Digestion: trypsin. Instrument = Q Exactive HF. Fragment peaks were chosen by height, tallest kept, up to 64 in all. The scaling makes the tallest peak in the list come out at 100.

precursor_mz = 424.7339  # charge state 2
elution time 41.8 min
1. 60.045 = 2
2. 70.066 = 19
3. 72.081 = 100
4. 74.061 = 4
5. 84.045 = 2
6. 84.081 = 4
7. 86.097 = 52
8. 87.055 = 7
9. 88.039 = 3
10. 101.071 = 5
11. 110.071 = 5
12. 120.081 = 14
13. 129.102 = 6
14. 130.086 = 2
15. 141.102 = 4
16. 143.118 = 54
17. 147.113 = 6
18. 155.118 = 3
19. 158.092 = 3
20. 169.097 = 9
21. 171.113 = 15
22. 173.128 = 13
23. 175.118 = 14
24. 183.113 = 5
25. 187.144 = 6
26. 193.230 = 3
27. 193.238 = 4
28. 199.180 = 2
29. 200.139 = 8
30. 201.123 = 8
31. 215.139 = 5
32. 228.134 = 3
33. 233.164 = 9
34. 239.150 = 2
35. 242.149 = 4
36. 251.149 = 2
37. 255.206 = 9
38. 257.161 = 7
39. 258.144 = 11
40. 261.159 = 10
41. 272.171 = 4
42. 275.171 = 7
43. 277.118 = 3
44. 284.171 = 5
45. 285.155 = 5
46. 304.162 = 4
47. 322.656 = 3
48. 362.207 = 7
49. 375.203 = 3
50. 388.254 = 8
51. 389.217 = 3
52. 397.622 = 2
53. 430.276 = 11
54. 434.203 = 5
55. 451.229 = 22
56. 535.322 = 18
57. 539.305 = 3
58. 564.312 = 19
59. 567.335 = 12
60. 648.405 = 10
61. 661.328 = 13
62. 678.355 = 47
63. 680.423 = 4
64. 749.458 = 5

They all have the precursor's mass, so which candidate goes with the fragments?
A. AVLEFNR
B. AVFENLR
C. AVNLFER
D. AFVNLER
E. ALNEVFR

Choice C (AVNLFER). Number of matched b and y ions: 4 for A, 4 for B, 8 for C, 3 for D and 2 for E.

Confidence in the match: 99%
Peak identities:
ion	m/z
immonium V	72.081
immonium E-H2O	84.045
immonium L/I	86.097
immonium N	87.055
immonium F	120.081
a2	143.118
y1-NH3	158.092
b2	171.113
y1	175.118
int(NL-CO)	200.139
int(NL)	228.134
int(LF-CO)	233.164
a3	257.161
int(LF)	261.159
int(FE)	277.118
b3	285.155
y2	304.162
int(NLF)	375.203
y6^2	389.217
y3-NH3	434.203
y3	451.229
y4	564.312
y5-NH3	661.328
y5	678.355
Likely interfering peptide: VTIFIQK, 2+, precursor 424.76. Ions: y1 147.113, b2 201.123, y2 275.171, y3 388.254, y4 535.322, y5 648.405, y6 749.458